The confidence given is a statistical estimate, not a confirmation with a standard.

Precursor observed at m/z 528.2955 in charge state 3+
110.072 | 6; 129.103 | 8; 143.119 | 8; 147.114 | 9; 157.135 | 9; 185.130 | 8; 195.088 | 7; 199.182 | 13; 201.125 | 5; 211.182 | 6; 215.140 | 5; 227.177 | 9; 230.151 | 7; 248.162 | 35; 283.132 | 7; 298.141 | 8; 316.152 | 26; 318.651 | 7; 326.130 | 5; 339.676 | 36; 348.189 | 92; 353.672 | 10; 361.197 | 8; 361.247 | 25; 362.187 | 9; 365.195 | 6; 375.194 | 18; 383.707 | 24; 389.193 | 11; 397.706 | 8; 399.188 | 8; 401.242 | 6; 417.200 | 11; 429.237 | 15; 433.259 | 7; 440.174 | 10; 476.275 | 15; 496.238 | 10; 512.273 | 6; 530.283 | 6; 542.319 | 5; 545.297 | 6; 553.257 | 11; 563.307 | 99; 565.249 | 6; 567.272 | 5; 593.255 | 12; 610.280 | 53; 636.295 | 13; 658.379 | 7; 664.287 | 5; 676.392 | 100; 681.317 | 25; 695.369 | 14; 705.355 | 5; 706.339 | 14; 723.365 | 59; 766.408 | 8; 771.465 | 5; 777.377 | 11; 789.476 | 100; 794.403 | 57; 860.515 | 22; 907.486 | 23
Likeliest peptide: GLGHMNIALLSDLTK - firm
Modified residues: none
Theoretical neutral mass: 1581.8549 Da
Bonds covered: 11 of 14
Protein: Thioredoxin-dependent peroxide reductase, mitochondrial (PRDX3, P30048)
Protein positions: 152-166
Observed mass: 1581.865 Da
Order not shown by the fragments: G1-H4
What each peak is: 110.072 -> imm H, 129.103 -> y1-H2O, 143.119 -> a2, 147.114 -> y1, 157.135 -> internal IA-CO, 185.130 -> internal IA, 195.088 -> internal GH, 199.182 -> internal LL-CO, 201.125 -> internal LS, 215.140 -> internal LT, 227.177 -> internal LL, 230.151 -> y2-H2O, 248.162 -> y2, 298.141 -> internal LSD-H2O, 316.152 -> internal LSD, 326.130 -> internal GHM, 353.672 -> b7-NH3^2, 361.247 -> y3, 362.187 -> b7^2, 365.195 -> b4, 389.193 -> b8-NH3^2, 397.706 -> b8^2, 417.200 -> internal SDLT, 429.237 -> internal LLSD, 440.174 -> internal GHMN, 476.275 -> y4, 496.238 -> b5, 545.297 -> y5-H2O, 563.307 -> y5, 593.255 -> b6-NH3, 610.280 -> b6, 658.379 -> y6-H2O, 676.392 -> y6, 695.369 -> a7, 705.355 -> b7-H2O, 706.339 -> b7-NH3, 723.365 -> b7, 766.408 -> a8, 771.465 -> y7-H2O, 777.377 -> b8-NH3, 789.476 -> y7, 794.403 -> b8, 860.515 -> y8, 907.486 -> b9

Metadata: Organism(s): Homo sapiens. Which fragmentation method? HCD.